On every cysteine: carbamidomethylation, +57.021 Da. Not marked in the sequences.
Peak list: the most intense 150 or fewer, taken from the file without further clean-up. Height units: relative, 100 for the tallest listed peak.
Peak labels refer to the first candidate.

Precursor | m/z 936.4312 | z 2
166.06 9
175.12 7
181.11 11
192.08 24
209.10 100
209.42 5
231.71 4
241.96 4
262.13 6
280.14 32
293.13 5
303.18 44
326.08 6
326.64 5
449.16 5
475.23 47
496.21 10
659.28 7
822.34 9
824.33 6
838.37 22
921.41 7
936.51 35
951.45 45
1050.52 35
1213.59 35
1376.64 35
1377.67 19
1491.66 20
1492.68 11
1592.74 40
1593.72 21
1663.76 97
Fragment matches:
ion	m/z
y1+	175.12
y3+	303.18
y5+	475.23
y8+	838.37
y9+	951.45
y10+	1050.52
y11+	1213.59
y12+	1376.64
y13+	1491.66
y14+	1592.74
y15+	1663.76
b2+	209.10
b3+	280.14
b5+	496.21
b6+	659.28
b7+	822.34
b8+	921.41
b3-H2O+	262.13
a2+	181.11
Assignment: AHATDYYVLTFDGDGAR
Assignment confidence: very strong, 99%
Modified residues: none | Molecular formula: C83H118N22O28 | Intensity explained: 79% | Bond coverage: 11 of 16 | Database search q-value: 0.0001

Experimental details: The study covers Spodoptera frugiperda and Trichoplusia ni. Proteolytic enzyme: trypsin. Note that fragments of known charge are reported as if singly charged.